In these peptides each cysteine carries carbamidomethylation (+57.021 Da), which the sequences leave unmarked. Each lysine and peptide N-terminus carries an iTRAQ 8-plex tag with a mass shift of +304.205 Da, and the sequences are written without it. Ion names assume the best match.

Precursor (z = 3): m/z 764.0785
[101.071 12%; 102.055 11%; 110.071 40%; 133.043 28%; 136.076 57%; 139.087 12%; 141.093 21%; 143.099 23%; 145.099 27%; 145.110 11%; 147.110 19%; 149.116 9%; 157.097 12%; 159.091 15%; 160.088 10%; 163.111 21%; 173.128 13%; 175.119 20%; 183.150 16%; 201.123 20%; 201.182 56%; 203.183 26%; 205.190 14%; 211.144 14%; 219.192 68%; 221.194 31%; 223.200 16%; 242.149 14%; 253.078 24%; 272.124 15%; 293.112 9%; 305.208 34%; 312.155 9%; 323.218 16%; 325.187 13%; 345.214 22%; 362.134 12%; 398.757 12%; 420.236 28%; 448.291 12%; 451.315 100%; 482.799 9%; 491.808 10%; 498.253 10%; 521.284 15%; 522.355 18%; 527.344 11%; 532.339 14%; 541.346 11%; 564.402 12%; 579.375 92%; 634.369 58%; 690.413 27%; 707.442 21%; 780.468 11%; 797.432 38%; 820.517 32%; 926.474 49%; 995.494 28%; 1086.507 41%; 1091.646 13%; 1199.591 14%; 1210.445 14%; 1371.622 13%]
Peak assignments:
451.315 y1 +K
522.355 y2 +A
579.375 y3 +G
707.442 y4 +Q
820.517 y5 +L
1091.646 y8 +N[+0.9840]GV
420.236 b1 +D
521.284 b2 +T
634.369 b3 +L
797.432 b4 +Y
926.474 b5 +E
1086.507 b6 +C
1199.591 b7 +I
1371.622 b9 +N[+0.9840]G
690.413 y4-NH3
157.097 int GV
242.149 int LQ
272.124 int N[+0.9840]GV
293.112 int YE
101.071 immonium Q
102.055 immonium E
133.043 immonium C(cam)
136.076 immonium Y
What it could be:
  DTLYECIN[+0.9840]GVLQGAK 95%
Chemical formula: C86[13C]14H164N24[15N]2O32S
Explained intensity: 48%
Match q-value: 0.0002
From protein: Ribosomal protein (C7M84_018665, A0A3R7PEP7)
Location: 48-62
Protein's organism: Penaeus vannamei
Order taken from the database: N8-G9

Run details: The biological material was derived from Penaeus vannamei. Shrimp (Penaeus vannamei) were injected with dsRNA against interferon regulatory factor (PvIRF) or control EGFP dsRNA, then infected with white spot syndrome virus 12 h later. Hepatopancreas was collected 12 h after infection, pooled into three subgroups per group, and profiled by iTRAQ quantitative proteomics. enzyme=trypsin. Instrument for these spectra: Q Exactive HF.